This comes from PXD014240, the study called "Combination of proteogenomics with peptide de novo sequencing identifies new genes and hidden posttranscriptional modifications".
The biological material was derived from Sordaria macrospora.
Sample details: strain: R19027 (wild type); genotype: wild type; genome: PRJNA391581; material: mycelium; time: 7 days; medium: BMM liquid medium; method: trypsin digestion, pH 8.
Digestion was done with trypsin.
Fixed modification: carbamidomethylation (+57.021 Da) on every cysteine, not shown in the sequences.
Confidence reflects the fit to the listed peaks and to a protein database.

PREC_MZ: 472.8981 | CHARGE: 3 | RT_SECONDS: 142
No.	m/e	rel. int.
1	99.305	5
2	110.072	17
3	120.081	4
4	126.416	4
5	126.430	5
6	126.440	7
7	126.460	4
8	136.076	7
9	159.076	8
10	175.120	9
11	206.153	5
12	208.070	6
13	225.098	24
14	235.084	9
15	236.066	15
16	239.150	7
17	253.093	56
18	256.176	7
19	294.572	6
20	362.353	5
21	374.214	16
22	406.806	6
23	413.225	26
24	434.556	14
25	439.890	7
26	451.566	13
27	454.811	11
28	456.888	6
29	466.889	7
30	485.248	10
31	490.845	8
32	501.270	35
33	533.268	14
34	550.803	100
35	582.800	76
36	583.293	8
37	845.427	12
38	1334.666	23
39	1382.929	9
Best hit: DHVRPYM[Oxidation]QAQR 90%
PTMs: oxidation on M7; Formula: C59H93N21O18S; Calculated mass: 1415.6728 Da; Error: -0.2 ppm; Intensity explained: 69%; Bonds covered: 5 of 10; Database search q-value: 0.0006; Protein match: Scavenger mRNA decapping enzyme (SMACR_07057, A0A8S8ZF18); Organism: Sordaria macrospora; Measured neutral mass: 1415.672 Da; Order not fixed by the main ion series: R4-Q8, A9-Q10
Fragment annotation: y9-64(2+) = 550.803, y9(2+) = 582.800, b2 = 253.093, y8-64(2+) = 501.270, a2 = 225.098, Imm-H = 110.072, y3 = 374.214, y8(2+) = 533.268, y10(3+) = 434.556, p-64(3+) = 451.566, y7-64 = 845.427, y4-17 = 485.248, b2-18 = 235.084, y1 = 175.120, Imm-Y = 136.076, int. VR = 256.176